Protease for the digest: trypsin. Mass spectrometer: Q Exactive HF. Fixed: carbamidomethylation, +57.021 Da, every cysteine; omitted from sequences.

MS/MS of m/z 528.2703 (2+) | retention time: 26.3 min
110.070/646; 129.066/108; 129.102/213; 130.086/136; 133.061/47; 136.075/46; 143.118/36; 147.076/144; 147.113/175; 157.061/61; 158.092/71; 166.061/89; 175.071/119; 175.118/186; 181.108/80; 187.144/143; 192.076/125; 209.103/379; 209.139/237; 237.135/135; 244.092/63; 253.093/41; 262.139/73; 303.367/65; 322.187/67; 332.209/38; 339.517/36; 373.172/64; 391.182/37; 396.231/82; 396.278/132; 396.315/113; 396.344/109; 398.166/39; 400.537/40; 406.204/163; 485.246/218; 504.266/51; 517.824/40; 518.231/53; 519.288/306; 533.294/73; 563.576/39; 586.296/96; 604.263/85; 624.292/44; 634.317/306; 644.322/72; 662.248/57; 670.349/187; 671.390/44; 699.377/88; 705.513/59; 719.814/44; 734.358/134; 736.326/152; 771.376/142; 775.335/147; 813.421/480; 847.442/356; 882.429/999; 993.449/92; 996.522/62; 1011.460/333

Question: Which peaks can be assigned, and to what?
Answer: y1+ 147.113; y2+ 262.139; y3+ 391.182; y4+ 504.266; y6+ 734.358; y7+ 847.442; b2+ 209.103; b3+ 322.187; y1-H2O+ 129.102; y1-NH3+ 130.086; y3-H2O+ 373.172; a2+ 181.108; imm. H 110.070

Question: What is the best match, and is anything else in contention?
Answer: AHLTELEDK - 99%

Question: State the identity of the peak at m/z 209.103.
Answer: m/z 209.103 = b2+; the first 2 residues (AH), charge 1+.

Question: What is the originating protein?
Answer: Putative rab-18 (G4V7H8), residues 195 to 203.

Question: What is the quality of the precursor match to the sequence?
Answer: The m/z calculates to 528.2720, so the error is -3.3 ppm.

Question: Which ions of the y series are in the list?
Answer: y1, y2, y3, y4, y6 and y7.